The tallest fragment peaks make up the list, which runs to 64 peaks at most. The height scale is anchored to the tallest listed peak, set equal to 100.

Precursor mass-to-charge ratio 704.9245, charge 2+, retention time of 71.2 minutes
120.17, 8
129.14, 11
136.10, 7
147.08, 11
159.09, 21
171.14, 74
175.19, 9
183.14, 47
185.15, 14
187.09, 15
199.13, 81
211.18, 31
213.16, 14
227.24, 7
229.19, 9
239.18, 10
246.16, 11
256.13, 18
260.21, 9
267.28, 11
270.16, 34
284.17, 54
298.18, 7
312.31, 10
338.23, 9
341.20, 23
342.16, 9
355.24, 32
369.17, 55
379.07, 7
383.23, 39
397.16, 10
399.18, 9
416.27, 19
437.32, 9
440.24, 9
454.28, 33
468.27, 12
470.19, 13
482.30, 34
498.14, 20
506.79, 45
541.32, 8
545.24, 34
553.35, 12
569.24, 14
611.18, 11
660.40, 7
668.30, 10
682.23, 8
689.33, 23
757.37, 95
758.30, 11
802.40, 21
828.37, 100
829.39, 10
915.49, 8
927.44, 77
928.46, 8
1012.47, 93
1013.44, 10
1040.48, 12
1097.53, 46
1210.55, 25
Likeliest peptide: VVLGLVAPDEGVIK
Confidence: 0.99
Modified residues: none | Calculated mass: 1407.8337 Da | Intensity explained: 55% | Precursor neutral mass: 1407.834 Da | Stretches of unproven order: G11-V12
Labelled peaks: 147.08 = y_1; 260.21 = y_2; 416.27 = y_4; 545.24 = y_5; 660.40 = y_6; 757.37 = y_7; 379.07 = y_7 2+; 828.37 = y_8; 927.44 = y_9; 1040.48 = y_10; 1097.53 = y_11; 1210.55 = y_12; 199.13 = b_2; 369.17 = b_4; 482.30 = b_5; 399.18 = y_4-NH3; 171.14 = a_2; 284.17 = a_3; 454.28 = a_5; 553.35 = a_6; 341.20 = a_4 or y_3-H2O; 758.30 = y_7 13C; 829.39 = y_8 13C; 928.46 = y_9 13C

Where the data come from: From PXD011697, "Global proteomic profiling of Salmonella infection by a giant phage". Taxon: Salmonella phage SPN3US. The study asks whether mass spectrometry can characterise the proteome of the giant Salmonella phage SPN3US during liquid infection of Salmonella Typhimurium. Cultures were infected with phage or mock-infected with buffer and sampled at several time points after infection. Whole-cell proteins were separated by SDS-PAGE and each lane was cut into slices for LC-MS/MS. Recorded for this sample: material: cells; medium: M9CA medium with glucose. The peptides come from proteins digested with trypsin. The spectra were recorded on Orbitrap Fusion Lumos. Fragment m/z values are accurate only to about 0.5.